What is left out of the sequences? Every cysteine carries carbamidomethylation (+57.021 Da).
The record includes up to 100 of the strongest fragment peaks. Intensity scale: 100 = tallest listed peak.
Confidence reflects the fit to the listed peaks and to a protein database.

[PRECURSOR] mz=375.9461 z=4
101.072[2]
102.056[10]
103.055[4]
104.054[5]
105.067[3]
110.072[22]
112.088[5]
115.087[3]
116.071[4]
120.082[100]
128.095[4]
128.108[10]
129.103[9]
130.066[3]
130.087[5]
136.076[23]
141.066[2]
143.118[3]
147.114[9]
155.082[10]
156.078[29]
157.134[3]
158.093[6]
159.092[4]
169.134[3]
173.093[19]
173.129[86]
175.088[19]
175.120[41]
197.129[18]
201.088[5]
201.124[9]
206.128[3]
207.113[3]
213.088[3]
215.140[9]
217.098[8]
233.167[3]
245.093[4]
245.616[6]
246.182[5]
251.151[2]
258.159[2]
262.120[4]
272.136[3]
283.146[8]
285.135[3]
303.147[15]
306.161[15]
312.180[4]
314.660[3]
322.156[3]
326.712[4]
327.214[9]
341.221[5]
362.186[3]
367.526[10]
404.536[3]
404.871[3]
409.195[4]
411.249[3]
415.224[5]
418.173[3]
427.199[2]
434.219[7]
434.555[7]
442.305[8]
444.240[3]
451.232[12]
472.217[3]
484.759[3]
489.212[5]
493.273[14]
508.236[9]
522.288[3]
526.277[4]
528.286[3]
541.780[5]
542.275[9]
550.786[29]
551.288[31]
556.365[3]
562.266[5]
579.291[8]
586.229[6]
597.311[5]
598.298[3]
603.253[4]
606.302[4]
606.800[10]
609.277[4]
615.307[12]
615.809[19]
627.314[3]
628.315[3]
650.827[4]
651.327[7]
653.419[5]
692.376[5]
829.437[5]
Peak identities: imm(Q) at 101.072; imm(E) at 102.056; imm(H) at 110.072; imm(R-NH3) at 112.088; imm(F) at 120.082; y1-NH3 at 158.093; internal AE-CO at 173.093; a2 at 173.129; y1 at 175.120; internal AE at 201.088; b2 at 201.124; internal HL at 251.151; internal N(+0.98)R at 272.136; y8^3+ at 367.526; internal N(+0.98)RH at 409.195; y6^2+ at 415.224; y10^3+ at 434.219; y10^3+ iso1 at 434.555; y3 at 451.232; internal AEN(+0.98)R at 472.217; y7-NH3^2+ at 484.759; y7^2+ at 493.273; internal HLQF at 526.277; y8-H2O^2+ at 541.780; y8-NH3^2+ at 542.275; y8^2+ at 550.786; y8^2+ iso1 at 551.288; y4-NH3 at 562.266; y4 at 579.291; y9-H2O^2+ at 606.302; y9-NH3^2+ at 606.800; y9^2+ at 615.307; y10^2+ at 650.827; y5 at 692.376; y6 at 829.437
Peptide candidates: {"SIAEN(+0.98)RHLQFER": "99%"}
PTMs: deamidation on N5 | Elemental formula: C64H101N21O21 | Calculated monoisotopic mass: 1499.7481 Da | Explained intensity: 56% | Bond coverage: 9 of 11 | From protein: Thiol S-methyltransferase TMT1A (TMT1A, Q9H8H3) | Position in protein: 110-121

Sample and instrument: The origin of the sample is Homo sapiens. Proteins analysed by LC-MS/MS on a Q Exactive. The sample: method: Q Exactive, LC-MS/MS. Protease used: trypsin. Note that fragmentation was by HCD.